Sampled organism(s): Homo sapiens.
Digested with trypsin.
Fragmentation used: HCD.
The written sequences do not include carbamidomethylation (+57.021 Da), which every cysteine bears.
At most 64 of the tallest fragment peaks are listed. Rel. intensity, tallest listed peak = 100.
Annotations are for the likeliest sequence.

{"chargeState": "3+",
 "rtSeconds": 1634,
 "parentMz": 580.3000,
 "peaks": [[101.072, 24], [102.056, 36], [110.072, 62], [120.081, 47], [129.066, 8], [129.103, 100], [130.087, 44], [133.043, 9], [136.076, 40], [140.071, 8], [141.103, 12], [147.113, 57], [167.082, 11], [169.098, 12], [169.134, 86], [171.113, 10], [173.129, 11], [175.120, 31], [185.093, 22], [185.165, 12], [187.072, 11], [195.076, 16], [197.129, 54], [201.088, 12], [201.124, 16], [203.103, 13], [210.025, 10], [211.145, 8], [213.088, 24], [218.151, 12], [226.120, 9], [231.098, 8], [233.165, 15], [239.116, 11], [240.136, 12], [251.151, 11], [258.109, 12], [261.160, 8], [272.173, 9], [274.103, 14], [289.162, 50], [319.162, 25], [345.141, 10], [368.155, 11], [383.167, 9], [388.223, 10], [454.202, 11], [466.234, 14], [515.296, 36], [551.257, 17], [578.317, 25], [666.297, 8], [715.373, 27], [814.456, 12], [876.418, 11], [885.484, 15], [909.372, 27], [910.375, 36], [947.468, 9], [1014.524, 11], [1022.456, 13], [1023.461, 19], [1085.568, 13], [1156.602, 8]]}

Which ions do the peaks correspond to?
147.113 (y1), 578.317 (y6), 715.373 (y7), 885.484 (y9), 1014.524 (y10), 1085.568 (y11), 1156.602 (y12), 197.129 (b2), 129.103 (y1-18), 130.087 (y1-17), 169.134 (a2), 258.109 (internal GEA), 274.103 (internal SGE), 345.141 (internal SGEA), 383.167 (internal HSGT), 102.056 (E immonium), 110.072 (H immonium)

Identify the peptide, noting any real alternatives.
PVLSGEAAEAVHSGTSVK (confidence 90%)

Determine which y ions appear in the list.
y1, y6, y7, y9, y10, y11 and y12.

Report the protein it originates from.
Calcium-binding tyrosine phosphorylation-regulated protein (CABYR, O75952), residues 449 to 466.